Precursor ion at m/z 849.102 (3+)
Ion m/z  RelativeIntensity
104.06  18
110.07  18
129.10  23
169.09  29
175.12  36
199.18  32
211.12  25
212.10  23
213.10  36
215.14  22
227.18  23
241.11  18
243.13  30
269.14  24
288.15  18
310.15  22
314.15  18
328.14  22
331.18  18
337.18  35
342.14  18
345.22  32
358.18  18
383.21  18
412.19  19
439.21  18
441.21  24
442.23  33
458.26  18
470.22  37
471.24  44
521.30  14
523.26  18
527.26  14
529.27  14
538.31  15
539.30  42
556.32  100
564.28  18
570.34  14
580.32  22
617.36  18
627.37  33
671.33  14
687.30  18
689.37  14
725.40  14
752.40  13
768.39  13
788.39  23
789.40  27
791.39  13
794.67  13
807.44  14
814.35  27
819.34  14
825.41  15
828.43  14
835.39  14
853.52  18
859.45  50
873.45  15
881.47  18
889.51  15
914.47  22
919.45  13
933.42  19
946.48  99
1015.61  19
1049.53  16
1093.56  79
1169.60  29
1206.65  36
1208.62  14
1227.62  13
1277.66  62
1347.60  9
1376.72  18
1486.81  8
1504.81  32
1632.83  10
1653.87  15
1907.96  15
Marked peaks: y1 = 175.12 | y3 = 345.22 | y5 = 556.32 | y8 = 859.45 | y9 = 946.48 | y10 = 1093.56 | y11 = 1206.65 | y12 = 1277.66 | y13 = 1376.72 | y14 = 1504.81 | y16++ = 881.47 | b2 = 227.18 | b4 = 471.24 | y5-NH3 = 539.30 | y14-H2O = 1486.81 | a2 = 199.18
Proposed peptides:
1. ILEDTPDEKQVALFSATMPNGIR | very strong
Explained intensity: 36%
Bond coverage: 13 of 22
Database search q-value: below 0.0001
Source protein: ATP-dependent RNA helicase DeaD (deaD, Q8NR96)

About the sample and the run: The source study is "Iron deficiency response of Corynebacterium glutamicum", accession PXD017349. This sample is of Corynebacterium glutamicum ATCC 13032 origin. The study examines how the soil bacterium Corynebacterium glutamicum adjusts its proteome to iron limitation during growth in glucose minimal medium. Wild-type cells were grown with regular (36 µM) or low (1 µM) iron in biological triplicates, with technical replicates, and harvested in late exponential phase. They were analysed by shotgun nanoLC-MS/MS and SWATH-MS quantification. Conditions of this sample: strain: ATCC 13032; genotype: wild type; material: cells; medium: glucose minimal medium; time: late exponential phase; treatment: regular iron; dose: 36 µM iron. The digest was prepared with trypsin. The instrument in this experiment was TripleTOF 6600.